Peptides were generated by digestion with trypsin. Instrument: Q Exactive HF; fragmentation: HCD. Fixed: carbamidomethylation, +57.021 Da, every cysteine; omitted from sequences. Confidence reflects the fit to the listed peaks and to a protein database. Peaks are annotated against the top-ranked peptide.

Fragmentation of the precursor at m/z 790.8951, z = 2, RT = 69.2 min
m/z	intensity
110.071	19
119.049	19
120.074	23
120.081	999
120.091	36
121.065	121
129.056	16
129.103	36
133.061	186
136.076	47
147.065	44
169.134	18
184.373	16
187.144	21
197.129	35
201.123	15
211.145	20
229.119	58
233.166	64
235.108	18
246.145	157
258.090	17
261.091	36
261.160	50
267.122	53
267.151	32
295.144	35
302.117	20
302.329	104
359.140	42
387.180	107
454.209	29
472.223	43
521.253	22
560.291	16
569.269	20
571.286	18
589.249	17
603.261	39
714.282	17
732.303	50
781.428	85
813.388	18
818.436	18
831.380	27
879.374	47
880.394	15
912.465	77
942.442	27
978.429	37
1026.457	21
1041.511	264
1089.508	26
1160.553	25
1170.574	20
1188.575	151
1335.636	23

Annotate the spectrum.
[(133.061, "y1 +N"), (246.145, "y2 +L"), (197.129, "b2 +VP"), (781.428, "b7"), (912.465, "b8 +M"), (1041.511, "b9 +E"), (1188.575, "b10 +F"), (1335.636, "b11 +F"), (229.119, "y2-17"), (1170.574, "b10-18"), (169.134, "a2"), (211.145, "internal PI"), (233.166, "internal FL-28"), (258.090, "internal PC"), (261.091, "internal ME"), (261.160, "internal FL"), (267.151, "internal FF-28"), (295.144, "internal FF"), (359.140, "internal PCT"), (472.223, "internal IPCT"), (603.261, "internal PCTIM"), (732.303, "internal PCTIME"), (120.081, "Imm-F")]

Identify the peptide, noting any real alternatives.
VPIPCTIMEFFLN - high